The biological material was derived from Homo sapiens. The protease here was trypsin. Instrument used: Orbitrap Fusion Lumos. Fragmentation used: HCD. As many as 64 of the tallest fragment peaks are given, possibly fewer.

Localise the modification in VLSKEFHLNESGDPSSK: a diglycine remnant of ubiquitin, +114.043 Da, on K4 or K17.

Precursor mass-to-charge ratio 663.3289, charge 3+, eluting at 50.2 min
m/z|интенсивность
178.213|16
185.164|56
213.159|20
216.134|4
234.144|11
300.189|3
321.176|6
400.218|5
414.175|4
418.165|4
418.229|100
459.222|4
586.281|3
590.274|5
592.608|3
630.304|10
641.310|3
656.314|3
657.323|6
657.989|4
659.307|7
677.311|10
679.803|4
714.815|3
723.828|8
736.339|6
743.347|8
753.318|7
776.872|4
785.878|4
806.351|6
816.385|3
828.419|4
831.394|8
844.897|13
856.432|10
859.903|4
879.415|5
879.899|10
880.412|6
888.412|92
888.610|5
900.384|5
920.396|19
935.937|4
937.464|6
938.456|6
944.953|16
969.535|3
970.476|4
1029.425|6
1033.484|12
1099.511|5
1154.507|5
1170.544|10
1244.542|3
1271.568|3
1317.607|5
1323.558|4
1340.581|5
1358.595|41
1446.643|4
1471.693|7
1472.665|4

Take y2 at 234.144, y4 at 418.229 and y10 at 1033.484: this evidence fits K4 and not K17. The site is K4, and the peptide is written VLSK[GG]EFHLNESGDPSSK.

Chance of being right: 99%
Fragment assignments: 418.229 y4 | 888.412 y15 2+ | 185.164 a2 | 213.159 b2 | 920.396 y9 | 944.953 y16 2+ | 844.897 y14 2+ | 1033.484 y10 | 234.144 y2 | 879.899 y15-NH3 2+ | 677.311 y7 | 630.304 y16 3+ | 1170.544 y11 | 723.828 y13 2+ | 659.307 y12 2+ | 806.351 y8 | 321.176 y3 | 657.323 parent-H2O 3+ | 400.218 y4-H2O | 1317.607 y12 | 879.415 y15-H2O 2+ | 590.274 y6 | 459.222 internal-SK[GG]E | 785.878 b13 2+ | 216.134 y2-H2O | 776.872 b13-H2O 2+ | 414.175 internal-EFH | 1446.643 y13 | 592.608 y15 3+ | 300.189 b3 | 656.314 internal-K[GG]EFH | 714.815 y13-H2O 2+